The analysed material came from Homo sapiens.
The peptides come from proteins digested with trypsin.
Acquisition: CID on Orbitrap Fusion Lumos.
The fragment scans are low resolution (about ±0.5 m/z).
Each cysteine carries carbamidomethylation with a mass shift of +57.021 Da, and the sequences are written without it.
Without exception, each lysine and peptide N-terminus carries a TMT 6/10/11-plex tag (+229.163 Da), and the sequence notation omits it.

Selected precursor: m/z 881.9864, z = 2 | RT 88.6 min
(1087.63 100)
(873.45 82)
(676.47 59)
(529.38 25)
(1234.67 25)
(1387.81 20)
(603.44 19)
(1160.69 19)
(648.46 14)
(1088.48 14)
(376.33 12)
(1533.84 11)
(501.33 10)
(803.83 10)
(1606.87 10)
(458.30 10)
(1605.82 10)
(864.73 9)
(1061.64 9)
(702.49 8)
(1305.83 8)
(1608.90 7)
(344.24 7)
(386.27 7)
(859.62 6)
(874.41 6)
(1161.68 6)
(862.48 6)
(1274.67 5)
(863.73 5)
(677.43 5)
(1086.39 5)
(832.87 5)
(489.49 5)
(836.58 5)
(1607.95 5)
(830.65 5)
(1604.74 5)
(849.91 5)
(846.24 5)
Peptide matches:
- NNAFPCQVNIK [99%]
Chemical formula: C72[13C]8H129N19[15N]2O21S | Monoisotopic mass: 1761.9602 Da | Error: -1.1 ppm | Matched intensity: 79% | Bond coverage: 9 of 10 | Protein: Anillin (ANLN, Q9NQW6) | Taxon: Homo sapiens | Neutral mass: 1761.958 Da
Identified fragments:
  344.24 b_1
  376.33 y_1
  458.30 b_2
  489.49 y_2
  501.33 a_3
  529.38 b_3
  603.44 y_3
  648.46 a_4
  676.47 b_4
  677.43 b_4 M+1
  702.49 y_4
  830.65 y_5
  873.45 precursor-18^2
  1061.64 b_7
  1087.63 y_7
  1088.48 y_7 M+1
  1160.69 b_8
  1161.68 b_8 M+1
  1234.67 y_8
  1274.67 b_9
  1305.83 y_9
  1387.81 b_10